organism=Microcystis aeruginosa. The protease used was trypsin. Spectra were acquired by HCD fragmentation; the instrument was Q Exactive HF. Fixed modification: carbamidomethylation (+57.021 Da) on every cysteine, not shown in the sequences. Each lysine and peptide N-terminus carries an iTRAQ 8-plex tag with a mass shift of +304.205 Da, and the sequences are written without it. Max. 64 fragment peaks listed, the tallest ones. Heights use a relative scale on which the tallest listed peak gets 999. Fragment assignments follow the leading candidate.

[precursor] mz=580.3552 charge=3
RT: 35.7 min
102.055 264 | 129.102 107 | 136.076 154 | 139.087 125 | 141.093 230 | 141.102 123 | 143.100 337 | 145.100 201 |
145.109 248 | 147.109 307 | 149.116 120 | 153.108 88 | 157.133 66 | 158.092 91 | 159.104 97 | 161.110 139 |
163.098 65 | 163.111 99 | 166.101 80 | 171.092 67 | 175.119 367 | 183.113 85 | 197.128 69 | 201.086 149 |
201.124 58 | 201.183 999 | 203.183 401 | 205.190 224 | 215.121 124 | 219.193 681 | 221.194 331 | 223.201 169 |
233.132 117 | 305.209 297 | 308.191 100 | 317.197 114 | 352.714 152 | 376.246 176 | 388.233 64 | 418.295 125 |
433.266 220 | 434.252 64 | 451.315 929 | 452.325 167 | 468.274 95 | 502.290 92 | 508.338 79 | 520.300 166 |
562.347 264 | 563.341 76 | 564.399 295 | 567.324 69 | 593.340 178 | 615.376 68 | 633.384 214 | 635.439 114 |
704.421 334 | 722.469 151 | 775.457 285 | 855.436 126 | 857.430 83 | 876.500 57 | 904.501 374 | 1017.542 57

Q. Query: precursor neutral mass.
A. 1738.044 Da, the result of (m/z minus 1.00728) times 3.

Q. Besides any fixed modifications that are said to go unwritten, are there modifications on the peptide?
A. No.

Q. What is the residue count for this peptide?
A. Length: 11 residues.

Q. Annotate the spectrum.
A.
y1 +K: 451.315
y2 +L: 564.399
y3 +A: 635.439
y4 +S: 722.469
b1 +Q: 433.266
b2 +S: 520.300
b3 +L: 633.384
b4 +A: 704.421
b5 +A: 775.457
b6 +E: 904.501
b2-H2O: 502.290
b3-H2O: 615.376
a6: 876.500
imm(E): 102.055
tag ion: 305.209

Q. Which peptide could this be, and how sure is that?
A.
- QSLAAEISALK	high

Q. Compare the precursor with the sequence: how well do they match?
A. The m/z should be 580.3556 in theory, so the error is -0.7 ppm.

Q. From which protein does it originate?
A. Uncharacterized protein (MAE_04710, B0JNC9), residues 71 to 81.

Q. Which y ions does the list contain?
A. y1, y2, y3 and y4.